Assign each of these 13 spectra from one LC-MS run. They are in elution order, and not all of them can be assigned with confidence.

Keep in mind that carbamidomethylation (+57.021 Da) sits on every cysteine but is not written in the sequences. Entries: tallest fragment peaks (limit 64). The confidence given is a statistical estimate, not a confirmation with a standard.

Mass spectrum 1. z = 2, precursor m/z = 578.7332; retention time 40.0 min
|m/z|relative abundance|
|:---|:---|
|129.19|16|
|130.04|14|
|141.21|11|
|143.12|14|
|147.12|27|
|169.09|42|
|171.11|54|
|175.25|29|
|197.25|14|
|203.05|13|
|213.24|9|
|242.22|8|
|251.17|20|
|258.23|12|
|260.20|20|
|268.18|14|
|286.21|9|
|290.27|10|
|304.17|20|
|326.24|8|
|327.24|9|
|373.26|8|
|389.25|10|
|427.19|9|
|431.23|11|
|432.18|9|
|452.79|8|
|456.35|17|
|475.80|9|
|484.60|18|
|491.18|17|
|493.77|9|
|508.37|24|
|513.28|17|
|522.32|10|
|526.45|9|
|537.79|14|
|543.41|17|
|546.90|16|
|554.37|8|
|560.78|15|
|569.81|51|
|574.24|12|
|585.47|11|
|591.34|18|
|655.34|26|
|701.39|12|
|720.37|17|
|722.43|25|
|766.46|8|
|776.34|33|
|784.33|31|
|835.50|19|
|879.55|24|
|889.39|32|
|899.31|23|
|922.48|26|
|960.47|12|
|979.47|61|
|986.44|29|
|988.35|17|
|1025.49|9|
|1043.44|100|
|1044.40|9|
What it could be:
* IGSDEM(ox)W(diox)DR (0.90)
PTMs: oxidation on M6 and dioxidation on W7
Mass error: +1.4 ppm
Cleavages seen: 8 of 8
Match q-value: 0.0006
Precursor neutral mass: 1155.452 Da
Residues the ladder does not order: none
Fragment matches:
| m/z | ion |
|---|---|
| 175.25 | y1 |
| 290.27 | y2 |
| 508.37 | y3 |
| 655.34 | y4 |
| 784.33 | y5 |
| 899.31 | y6 |
| 986.44 | y7 |
| 493.77 | y7++ |
| 1043.44 | y8 |
| 522.32 | y8++ |
| 171.11 | b2 |
| 258.23 | b3 |
| 373.26 | b4 |
| 143.12 | a2 |
| 569.81 | precursor-H2O++ |
| 1044.40 | y8 13C |

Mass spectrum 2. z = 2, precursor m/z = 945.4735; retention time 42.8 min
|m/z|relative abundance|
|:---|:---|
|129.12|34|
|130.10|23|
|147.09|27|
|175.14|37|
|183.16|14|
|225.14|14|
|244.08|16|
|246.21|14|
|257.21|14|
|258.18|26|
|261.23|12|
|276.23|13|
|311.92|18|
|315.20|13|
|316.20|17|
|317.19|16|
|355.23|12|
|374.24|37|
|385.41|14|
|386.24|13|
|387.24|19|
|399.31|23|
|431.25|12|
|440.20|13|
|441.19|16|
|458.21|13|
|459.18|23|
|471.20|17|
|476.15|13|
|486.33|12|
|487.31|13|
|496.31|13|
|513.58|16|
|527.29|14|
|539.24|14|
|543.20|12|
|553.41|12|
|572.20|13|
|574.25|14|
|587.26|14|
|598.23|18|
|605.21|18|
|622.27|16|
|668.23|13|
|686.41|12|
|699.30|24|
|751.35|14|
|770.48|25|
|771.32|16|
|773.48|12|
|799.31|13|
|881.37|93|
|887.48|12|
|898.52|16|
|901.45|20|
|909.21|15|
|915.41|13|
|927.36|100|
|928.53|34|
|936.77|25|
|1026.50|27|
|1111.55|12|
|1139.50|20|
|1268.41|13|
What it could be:
* RIEQATAQQIEW(diox)QEK (0.90)
PTMs: dioxidation on W12
Mass error: +2.4 ppm
Cleavages seen: 11 of 14
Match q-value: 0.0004
Precursor neutral mass: 1888.932 Da
Residues the ladder does not order: R1-E3, W12-Q13
Fragment matches:
| m/z | ion |
|---|---|
| 147.09 | y1 |
| 276.23 | y2 |
| 622.27 | y4 |
| 751.35 | y5 |
| 399.31 | b3 |
| 527.29 | b4 |
| 598.23 | b5 |
| 699.30 | b6 |
| 770.48 | b7 |
| 898.52 | b8 |
| 1026.50 | b9 |
| 1139.50 | b10 |
| 258.18 | y2-H2O |
| 387.24 | y3-NH3 |
| 605.21 | y4-NH3 |
| 881.37 | b8-NH3 |
| 129.12 | a1 |
| 936.77 | precursor-H2O++ |

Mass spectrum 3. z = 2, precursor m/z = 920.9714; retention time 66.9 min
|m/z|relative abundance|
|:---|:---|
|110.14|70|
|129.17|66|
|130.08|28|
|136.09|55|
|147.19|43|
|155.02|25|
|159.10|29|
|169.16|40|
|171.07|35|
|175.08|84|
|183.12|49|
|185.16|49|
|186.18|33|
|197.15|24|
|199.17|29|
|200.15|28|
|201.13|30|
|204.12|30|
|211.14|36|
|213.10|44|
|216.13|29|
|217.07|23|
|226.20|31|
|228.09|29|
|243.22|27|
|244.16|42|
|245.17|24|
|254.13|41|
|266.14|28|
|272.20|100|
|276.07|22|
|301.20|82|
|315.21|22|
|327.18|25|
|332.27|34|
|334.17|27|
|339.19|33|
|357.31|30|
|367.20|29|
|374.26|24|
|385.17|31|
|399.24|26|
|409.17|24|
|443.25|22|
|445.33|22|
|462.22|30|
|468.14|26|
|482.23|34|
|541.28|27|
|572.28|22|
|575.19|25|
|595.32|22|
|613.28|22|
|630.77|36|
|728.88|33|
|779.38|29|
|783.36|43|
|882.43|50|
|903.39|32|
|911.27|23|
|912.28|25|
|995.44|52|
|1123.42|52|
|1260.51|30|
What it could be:
* (+26)-SGTLPVHQIVGMGEAYR (0.85)
* other (0.15)
PTMs: an acetaldehyde adduct on the N-terminus
Mass error: -1.0 ppm
Cleavages seen: 12 of 16
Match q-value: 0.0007
Precursor neutral mass: 1839.928 Da
Residues the ladder does not order: S1-G2, G11-M12, G13-E14, A15-Y16
Fragment matches:
| m/z | ion |
|---|---|
| 175.08 | y1 |
| 409.17 | y3 |
| 595.32 | y5 |
| 783.36 | y7 |
| 882.43 | y8 |
| 995.44 | y9 |
| 1123.42 | y10 |
| 1260.51 | y11 |
| 630.77 | y11++ |
| 728.88 | y13++ |
| 171.07 | b2 |
| 272.20 | b3 |
| 385.17 | b4 |
| 482.23 | b5 |
| 254.13 | b3-H2O |
| 367.20 | b4-H2O |
| 244.16 | a3 |
| 912.28 | precursor-H2O++ |
| 110.14 | immonium H |
| 136.09 | immonium Y |

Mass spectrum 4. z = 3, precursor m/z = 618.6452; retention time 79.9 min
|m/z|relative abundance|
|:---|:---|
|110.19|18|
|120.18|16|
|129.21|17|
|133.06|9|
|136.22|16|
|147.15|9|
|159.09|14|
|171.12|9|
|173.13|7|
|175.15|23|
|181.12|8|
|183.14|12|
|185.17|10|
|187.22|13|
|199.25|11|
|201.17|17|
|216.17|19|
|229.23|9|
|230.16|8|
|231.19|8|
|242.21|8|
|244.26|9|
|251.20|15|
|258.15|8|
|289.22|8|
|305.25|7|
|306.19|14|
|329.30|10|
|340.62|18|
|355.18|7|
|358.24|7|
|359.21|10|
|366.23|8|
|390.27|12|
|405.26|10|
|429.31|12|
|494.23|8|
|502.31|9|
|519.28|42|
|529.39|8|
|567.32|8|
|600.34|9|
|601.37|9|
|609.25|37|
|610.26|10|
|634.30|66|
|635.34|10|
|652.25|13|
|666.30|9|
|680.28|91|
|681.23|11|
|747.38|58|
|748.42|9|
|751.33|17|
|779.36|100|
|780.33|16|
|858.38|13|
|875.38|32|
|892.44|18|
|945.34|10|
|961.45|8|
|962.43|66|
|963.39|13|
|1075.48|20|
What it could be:
* HLDQDAVLSQLN(deam)NVMR (0.98)
PTMs: deamidation on N12
Mass error: +2.0 ppm
Cleavages seen: 14 of 15
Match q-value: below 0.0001
Organism: Salmonella phage
Precursor neutral mass: 1852.914 Da
Residues the ladder does not order: H1-L2
Fragment matches:
| m/z | ion |
|---|---|
| 175.15 | y1 |
| 306.19 | y2 |
| 405.26 | y3 |
| 519.28 | y4 |
| 634.30 | y5 |
| 747.38 | y6 |
| 875.38 | y7 |
| 962.43 | y8 |
| 1075.48 | y9 |
| 251.20 | b2 |
| 366.23 | b3 |
| 494.23 | b4 |
| 609.25 | b5 |
| 305.25 | b5++ |
| 680.28 | b6 |
| 340.62 | b6++ |
| 779.36 | b7 |
| 390.27 | b7++ |
| 892.44 | b8 |
| 289.22 | y2-NH3 |
| 858.38 | y7-NH3 |
| 529.39 | y9-H2O++ |
| 961.45 | b9-H2O |
| 751.33 | a7 |
| 610.26 | b5 13C |
| 635.34 | y5 13C |
| 681.23 | b6 13C |
| 748.42 | y6 13C |
| 780.33 | b7 13C |
| 963.39 | y8 13C |

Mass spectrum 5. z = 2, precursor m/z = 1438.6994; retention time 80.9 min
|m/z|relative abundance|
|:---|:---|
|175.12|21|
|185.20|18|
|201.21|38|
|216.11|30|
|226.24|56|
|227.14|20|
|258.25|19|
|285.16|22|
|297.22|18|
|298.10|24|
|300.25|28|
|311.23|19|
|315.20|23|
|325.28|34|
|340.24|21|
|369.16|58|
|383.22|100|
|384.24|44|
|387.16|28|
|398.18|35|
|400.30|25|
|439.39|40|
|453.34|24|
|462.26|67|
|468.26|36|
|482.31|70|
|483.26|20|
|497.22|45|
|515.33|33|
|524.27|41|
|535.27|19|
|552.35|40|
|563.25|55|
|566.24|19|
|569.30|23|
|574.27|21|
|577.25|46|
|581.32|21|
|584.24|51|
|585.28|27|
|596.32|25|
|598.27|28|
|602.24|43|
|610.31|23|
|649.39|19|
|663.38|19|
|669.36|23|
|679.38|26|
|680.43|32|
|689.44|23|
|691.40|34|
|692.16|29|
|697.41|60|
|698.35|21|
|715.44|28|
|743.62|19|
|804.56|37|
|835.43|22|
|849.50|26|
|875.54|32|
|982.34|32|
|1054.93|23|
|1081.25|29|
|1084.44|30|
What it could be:
* AEVSQSIPEILAEQQETM(ox)ALQTDAEK as its M+1 isotope (0.85)
* other (0.15)
PTMs: oxidation on M18
Cleavages seen: 11 of 25
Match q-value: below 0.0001
Precursor neutral mass: 2875.384 Da (M+1 peak)
Residues the ladder does not order: A1-E2, P8-M18, D23-K26
Fragment matches:
| m/z | ion |
|---|---|
| 462.26 | y4 |
| 563.25 | y5 |
| 691.40 | y6 |
| 804.56 | y7 |
| 875.54 | y8 |
| 1081.25 | y19++ |
| 201.21 | b2 |
| 300.25 | b3 |
| 387.16 | b4 |
| 515.33 | b5 |
| 602.24 | b6 |
| 715.44 | b7 |
| 258.25 | y2-H2O |
| 369.16 | b4-H2O |
| 497.22 | b5-H2O |
| 584.24 | b6-H2O |
| 697.41 | b7-H2O |
| 574.27 | a6 |

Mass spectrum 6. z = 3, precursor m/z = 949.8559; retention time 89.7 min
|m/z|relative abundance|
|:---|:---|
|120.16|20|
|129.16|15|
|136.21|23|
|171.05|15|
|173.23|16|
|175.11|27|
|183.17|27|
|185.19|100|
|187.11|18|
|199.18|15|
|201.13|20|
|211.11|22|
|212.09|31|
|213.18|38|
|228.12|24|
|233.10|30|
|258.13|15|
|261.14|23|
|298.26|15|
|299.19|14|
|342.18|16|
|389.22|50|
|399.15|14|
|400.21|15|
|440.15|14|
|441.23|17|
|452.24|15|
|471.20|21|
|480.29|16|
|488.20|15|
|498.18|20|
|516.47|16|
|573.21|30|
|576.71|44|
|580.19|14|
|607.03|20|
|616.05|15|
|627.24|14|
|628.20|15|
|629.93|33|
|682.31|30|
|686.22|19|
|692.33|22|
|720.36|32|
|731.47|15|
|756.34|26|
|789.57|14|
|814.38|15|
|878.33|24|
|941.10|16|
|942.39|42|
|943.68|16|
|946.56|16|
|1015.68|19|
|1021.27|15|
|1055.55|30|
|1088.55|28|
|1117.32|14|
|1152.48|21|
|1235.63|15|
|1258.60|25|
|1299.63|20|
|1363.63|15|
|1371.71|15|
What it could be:
* VQINKVNILGRQNTFFVTNSGVQNR as its M+1 isotope (0.30)
* other (0.70)
Precursor neutral mass: 2846.546 Da (M+1 peak)
Fragment matches:
| m/z | ion |
|---|---|
| 175.11 | y1 |
| 516.47 | y4 |
| 573.21 | y5 |
| 228.12 | b2 |
| 1235.63 | b11 |
| 1363.63 | b12 |
| 400.21 | y3-NH3 |
| 498.18 | y4-H2O |
| 756.34 | y7-H2O |
| 211.11 | b2-NH3 |
| 399.15 | y3-H2O or b7++ |
| 682.31 | b6 or b12++ |
| 943.68 | precursor-H2O+++ |
| 120.16 | immonium F |

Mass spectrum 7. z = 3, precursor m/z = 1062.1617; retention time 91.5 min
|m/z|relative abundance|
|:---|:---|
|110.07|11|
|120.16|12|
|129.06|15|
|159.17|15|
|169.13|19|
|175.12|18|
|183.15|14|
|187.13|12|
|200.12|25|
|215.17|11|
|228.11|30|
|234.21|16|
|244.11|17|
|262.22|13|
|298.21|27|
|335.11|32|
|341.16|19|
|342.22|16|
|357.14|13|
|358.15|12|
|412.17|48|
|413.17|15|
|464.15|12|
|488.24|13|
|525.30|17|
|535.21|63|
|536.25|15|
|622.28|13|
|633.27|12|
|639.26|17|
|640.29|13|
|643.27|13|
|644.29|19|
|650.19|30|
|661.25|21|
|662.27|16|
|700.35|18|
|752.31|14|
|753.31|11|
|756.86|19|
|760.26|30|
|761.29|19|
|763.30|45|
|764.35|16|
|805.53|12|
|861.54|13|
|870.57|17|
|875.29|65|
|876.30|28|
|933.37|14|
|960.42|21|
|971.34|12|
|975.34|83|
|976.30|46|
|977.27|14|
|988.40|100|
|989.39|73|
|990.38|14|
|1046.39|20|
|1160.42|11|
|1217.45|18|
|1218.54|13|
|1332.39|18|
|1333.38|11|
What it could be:
* NFFDHVDIPAENINLLN(deam)GNAPDIDAECR (0.85)
* other (0.15)
PTMs: deamidation on N17
Mass error: +2.0 ppm
Cleavages seen: 18 of 27
Precursor neutral mass: 3183.463 Da
Residues the ladder does not order: N1-H5, P9-N12, N14-L15, P21-D22
Fragment matches:
| m/z | ion |
|---|---|
| 175.12 | y1 |
| 335.11 | y2 |
| 464.15 | y3 |
| 535.21 | y4 |
| 650.19 | y5 |
| 763.30 | y6 |
| 975.34 | y8 |
| 488.24 | y8++ |
| 1046.39 | y9 |
| 1160.42 | y10 |
| 1217.45 | y11 |
| 1332.39 | y12 |
| 661.25 | b5 |
| 760.26 | b6 |
| 875.29 | b7 |
| 988.40 | b8 |
| 700.35 | b12++ |
| 756.86 | b13++ |
| 870.57 | b15++ |
| 244.11 | b2-H2O |
| 971.34 | b8-NH3 |
| 861.54 | b15-H2O++ |
| 960.42 | a8 |
| 643.27 | b11++ or b5-H2O |
| 110.07 | immonium H |
| 120.16 | immonium F |
| 536.25 | y4 13C |
| 761.29 | b6 13C |
| 764.35 | y6 13C |
| 876.30 | b7 13C |
| 976.30 | y8 13C |
| 989.39 | b8 13C |
| 1218.54 | y11 13C |
| 1333.38 | y12 13C |

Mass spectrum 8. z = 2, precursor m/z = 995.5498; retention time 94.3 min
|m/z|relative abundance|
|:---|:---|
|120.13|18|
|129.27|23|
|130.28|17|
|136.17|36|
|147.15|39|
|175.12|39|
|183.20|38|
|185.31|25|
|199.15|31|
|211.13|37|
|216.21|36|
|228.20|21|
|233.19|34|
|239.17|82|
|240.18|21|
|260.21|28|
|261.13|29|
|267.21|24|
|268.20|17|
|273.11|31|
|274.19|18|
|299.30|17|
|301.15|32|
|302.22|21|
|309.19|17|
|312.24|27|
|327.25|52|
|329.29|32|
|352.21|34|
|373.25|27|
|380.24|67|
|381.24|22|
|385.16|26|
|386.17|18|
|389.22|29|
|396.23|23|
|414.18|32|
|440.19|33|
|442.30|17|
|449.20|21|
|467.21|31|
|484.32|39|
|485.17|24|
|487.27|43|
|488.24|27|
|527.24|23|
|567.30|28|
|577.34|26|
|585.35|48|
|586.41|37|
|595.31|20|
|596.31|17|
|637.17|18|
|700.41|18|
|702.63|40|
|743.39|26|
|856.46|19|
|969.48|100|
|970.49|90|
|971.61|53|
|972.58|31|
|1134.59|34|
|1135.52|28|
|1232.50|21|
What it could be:
* LPTQSSQ(deam)LYGTNLVNLLK (0.95)
PTMs: deamidation on Q7
Mass error: +3.4 ppm
Cleavages seen: 12 of 17
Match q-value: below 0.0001
Precursor neutral mass: 1989.085 Da
Residues the ladder does not order: L1-P2, S6-Q7, G10-L13
Fragment matches:
| m/z | ion |
|---|---|
| 147.15 | y1 |
| 260.21 | y2 |
| 373.25 | y3 |
| 487.27 | y4 |
| 586.41 | y5 |
| 971.61 | y9 |
| 1134.59 | y10 |
| 211.13 | b2 |
| 312.24 | b3 |
| 440.19 | b4 |
| 527.24 | b5 |
| 743.39 | b7 |
| 856.46 | b8 |
| 183.20 | a2 |
| 136.17 | immonium Y |
| 972.58 | y9 13C |
| 1135.52 | y10 13C |

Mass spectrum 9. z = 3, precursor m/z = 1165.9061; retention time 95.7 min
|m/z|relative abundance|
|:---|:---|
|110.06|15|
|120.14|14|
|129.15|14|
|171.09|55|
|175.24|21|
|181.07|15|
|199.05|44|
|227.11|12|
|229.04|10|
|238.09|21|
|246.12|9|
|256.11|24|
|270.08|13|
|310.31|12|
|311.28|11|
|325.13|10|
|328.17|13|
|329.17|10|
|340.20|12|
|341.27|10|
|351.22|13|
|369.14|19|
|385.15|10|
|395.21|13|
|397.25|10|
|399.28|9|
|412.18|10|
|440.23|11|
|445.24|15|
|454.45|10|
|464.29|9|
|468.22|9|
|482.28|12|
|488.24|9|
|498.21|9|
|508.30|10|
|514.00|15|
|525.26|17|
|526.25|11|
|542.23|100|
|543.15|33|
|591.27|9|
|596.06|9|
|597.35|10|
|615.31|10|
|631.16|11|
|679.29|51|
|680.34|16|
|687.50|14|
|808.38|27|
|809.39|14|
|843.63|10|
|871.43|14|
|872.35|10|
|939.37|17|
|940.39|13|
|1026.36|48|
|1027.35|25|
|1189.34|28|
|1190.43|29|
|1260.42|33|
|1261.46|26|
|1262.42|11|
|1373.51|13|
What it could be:
* VVEGTQ(deam)FECLKDTFVGPTLIAYSMEHPGAAAR (0.90)
* VVEGTQFECLKDTFVGPTLIAYSMEHPGAAAR as its M+1 isotope (0.05)
Either deamidation, or the instrument picked a heavier isotope.
PTMs: deamidation on Q6
Mass error: +3.3 ppm
Cleavages seen: 15 of 31
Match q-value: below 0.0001
Precursor neutral mass: 3494.696 Da
Residues the ladder does not order: T5-Q6, F7-V15, G16-L19, G28-A30, A31-R32
Fragment matches, assuming the first:
| m/z | ion |
|---|---|
| 246.12 | y2 |
| 445.24 | y5 |
| 542.23 | y6 |
| 679.29 | y7 |
| 340.20 | y7++ |
| 808.38 | y8 |
| 939.37 | y9 |
| 1026.36 | y10 |
| 1189.34 | y11 |
| 1260.42 | y12 |
| 1373.51 | y13 |
| 687.50 | y13++ |
| 871.43 | y17++ |
| 199.05 | b2 |
| 328.17 | b3 |
| 385.15 | b4 |
| 615.31 | b6 |
| 229.04 | y2-NH3 |
| 525.26 | y6-NH3 |
| 181.07 | b2-H2O |
| 468.22 | b5-H2O |
| 171.09 | a2 |
| 110.06 | immonium H |
| 120.14 | immonium F |
| 543.15 | y6 13C |
| 680.34 | y7 13C |
| 809.39 | y8 13C |
| 940.39 | y9 13C |
| 1027.35 | y10 13C |
| 1261.46 | y12 13C |

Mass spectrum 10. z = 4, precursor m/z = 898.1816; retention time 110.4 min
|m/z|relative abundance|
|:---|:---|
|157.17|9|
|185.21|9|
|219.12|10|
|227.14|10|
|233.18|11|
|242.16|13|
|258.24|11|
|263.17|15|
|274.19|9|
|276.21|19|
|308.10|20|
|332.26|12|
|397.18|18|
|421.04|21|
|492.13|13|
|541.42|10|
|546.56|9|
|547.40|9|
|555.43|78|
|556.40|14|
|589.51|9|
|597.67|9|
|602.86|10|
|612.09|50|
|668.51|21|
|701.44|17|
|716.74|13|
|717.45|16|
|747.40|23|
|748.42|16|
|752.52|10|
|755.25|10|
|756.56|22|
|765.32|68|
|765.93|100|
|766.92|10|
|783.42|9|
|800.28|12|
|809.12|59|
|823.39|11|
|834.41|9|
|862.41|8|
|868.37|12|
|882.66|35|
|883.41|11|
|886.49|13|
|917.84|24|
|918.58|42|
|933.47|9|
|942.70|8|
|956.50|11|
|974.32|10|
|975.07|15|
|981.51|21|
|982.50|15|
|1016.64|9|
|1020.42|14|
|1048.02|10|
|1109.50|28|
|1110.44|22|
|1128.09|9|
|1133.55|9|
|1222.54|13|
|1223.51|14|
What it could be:
* DM(ox)IQNHLLQILCMIAM(diox)SPPSDLSADSIRDEK (0.70)
* DM(ox)IQNHLLQILCM(diox)IAMSPPSDLSADSIRDEK (0.15)
* other (0.15)
The peaks do not settle the modification site.
Precursor neutral mass: 3588.697 Da
Fragment matches, assuming the first:
| m/z | ion |
|---|---|
| 276.21 | y2 |
| 547.40 | y4 |
| 274.19 | y4++ |
| 747.40 | y6 |
| 862.41 | y7 |
| 933.47 | y8 |
| 1020.42 | y9 |
| 1133.55 | y10 |
| 765.32 | y14++ |
| 809.12 | y15++ |
| 1048.02 | y19++ |
| 263.17 | b2 |
| 755.25 | b6 |
| 868.37 | b7 |
| 981.51 | b8 |
| 1109.50 | b9 |
| 555.43 | b9++ |
| 612.09 | b10++ |
| 668.51 | b11++ or y12++ |
| 1128.09 | b19++ or y20++ |
| 1110.44 | b9 13C |

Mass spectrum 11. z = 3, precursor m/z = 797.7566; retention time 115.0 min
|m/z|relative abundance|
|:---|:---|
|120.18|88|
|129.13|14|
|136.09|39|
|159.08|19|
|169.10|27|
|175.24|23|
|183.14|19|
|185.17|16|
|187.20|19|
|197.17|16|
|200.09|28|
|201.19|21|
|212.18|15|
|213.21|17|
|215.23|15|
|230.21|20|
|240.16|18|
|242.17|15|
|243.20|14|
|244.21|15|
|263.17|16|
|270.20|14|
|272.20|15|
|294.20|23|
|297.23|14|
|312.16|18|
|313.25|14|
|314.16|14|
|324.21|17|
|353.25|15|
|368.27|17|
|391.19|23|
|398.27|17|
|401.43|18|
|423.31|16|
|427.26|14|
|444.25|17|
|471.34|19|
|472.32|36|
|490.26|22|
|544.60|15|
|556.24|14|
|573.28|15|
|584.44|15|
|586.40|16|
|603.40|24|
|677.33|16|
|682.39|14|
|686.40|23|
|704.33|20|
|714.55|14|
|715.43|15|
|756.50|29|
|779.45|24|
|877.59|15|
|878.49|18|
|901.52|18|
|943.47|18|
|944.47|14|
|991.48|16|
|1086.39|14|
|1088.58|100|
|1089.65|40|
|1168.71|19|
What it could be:
* DM(ox)QVTLPAALFVPNSLLNQFR as its M+1 isotope (0.99)
PTMs: oxidation on M2
Cleavages seen: 10 of 20
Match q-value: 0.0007
Precursor neutral mass: 2390.248 Da (M+1 peak)
Residues the ladder does not order: D1-M2, T5-L6, P7-A9, L10-V12, S15-L16, L17-F20
Fragment matches:
| m/z | ion |
|---|---|
| 175.24 | y1 |
| 677.33 | y5 |
| 877.59 | y7 |
| 991.48 | y8 |
| 1088.58 | y9 |
| 263.17 | b2 |
| 391.19 | b3 |
| 490.26 | b4 |
| 704.33 | b6 |
| 943.47 | b9 |
| 573.28 | b5-H2O |
| 686.40 | b6-H2O |
| 472.32 | b9++ or b4-H2O |
| 120.18 | immonium F |
| 944.47 | b9 13C |
| 1089.65 | y9 13C |

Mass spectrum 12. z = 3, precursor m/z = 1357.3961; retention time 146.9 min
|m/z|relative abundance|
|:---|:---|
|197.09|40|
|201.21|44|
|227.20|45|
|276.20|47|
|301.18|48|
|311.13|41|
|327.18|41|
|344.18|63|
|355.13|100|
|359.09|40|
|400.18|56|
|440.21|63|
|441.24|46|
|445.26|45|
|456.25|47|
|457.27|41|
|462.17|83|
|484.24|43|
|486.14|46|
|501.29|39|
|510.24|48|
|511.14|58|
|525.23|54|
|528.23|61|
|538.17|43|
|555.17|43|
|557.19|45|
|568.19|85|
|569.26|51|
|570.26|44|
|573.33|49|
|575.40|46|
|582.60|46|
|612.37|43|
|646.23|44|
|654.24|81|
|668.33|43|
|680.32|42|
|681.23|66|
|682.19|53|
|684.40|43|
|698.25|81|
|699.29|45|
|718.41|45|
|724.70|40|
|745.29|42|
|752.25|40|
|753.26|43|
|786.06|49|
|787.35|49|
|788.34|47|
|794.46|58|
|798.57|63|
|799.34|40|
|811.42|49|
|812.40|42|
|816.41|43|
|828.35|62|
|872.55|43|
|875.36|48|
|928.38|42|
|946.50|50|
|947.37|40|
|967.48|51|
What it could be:
* QQSLAGLLGVTLAPVFTTAQTVVIGTPEQMAASAAALWEK as its M+1 isotope (0.85)
* other (0.15)
PTMs: none
Cleavages seen: 12 of 39
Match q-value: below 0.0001
Precursor neutral mass: 4069.166 Da (M+1 peak)
Residues the ladder does not order: Q1-S3, L4-A5, G6-L7, G9-V10, T11-A31, E39-K40
Fragment matches:
| m/z | ion |
|---|---|
| 276.20 | y2 |
| 462.17 | y3 |
| 575.40 | y4 |
| 646.23 | y5 |
| 788.34 | y7 |
| 875.36 | y8 |
| 946.50 | y9 |
| 344.18 | b3 |
| 528.23 | b5 |
| 698.25 | b7 |
| 811.42 | b8 |
| 967.48 | b10 |
| 699.29 | b7 13C |

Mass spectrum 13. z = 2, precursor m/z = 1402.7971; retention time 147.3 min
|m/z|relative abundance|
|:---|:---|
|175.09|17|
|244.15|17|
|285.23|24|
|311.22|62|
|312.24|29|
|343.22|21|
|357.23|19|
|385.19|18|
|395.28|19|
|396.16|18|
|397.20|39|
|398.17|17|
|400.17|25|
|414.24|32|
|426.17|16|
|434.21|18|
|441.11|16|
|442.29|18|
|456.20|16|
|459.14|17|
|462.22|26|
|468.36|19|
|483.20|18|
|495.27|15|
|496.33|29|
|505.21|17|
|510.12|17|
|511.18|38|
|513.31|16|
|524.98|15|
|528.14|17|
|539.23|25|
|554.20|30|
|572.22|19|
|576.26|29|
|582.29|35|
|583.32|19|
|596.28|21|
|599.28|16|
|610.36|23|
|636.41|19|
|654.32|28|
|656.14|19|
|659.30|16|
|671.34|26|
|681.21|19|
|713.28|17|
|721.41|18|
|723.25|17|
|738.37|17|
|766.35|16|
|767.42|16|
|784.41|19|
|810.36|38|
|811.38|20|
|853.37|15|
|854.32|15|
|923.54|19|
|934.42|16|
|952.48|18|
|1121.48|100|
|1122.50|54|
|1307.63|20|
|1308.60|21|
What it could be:
* QTLAVSALSVTGLAALSVPTISFAASLSK as its M+1 isotope (0.90)
PTMs: none
Cleavages seen: 13 of 28
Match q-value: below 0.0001
Precursor neutral mass: 2803.580 Da (M+1 peak)
Residues the ladder does not order: Q1-L3, S6-A7, S9-L16, S17-V18, P19-T20, S26-K29
Fragment matches:
| m/z | ion |
|---|---|
| 434.21 | y4 |
| 505.21 | y5 |
| 576.26 | y6 |
| 723.25 | y7 |
| 810.36 | y8 |
| 923.54 | y9 |
| 1121.48 | y11 |
| 1307.63 | y13 |
| 343.22 | b3 |
| 414.24 | b4 |
| 513.31 | b5 |
| 671.34 | b7 |
| 784.41 | b8 |
| 397.20 | b4-NH3 |
| 495.27 | b5-H2O |
| 582.29 | b6-H2O |
| 654.32 | b7-NH3 |
| 766.35 | b8-H2O |
| 767.42 | b8-NH3 |
| 853.37 | b9-H2O |
| 854.32 | b9-NH3 |
| 952.48 | b10-H2O |
| 572.22 | a6 |
| 811.38 | y8 13C |
| 1122.50 | y11 13C |

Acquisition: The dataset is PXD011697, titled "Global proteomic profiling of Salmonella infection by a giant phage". Sampled organism(s): Salmonella phage SPN3US. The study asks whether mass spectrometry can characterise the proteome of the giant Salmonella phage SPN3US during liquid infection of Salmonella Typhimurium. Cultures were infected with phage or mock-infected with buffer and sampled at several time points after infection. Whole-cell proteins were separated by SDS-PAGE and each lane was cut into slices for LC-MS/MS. Sample conditions: material: cells; medium: M9CA medium with glucose. The proteins had been digested by trypsin. These spectra were measured on Orbitrap Fusion Lumos. Fragment masses are of low resolution, good to about 0.5 m/z.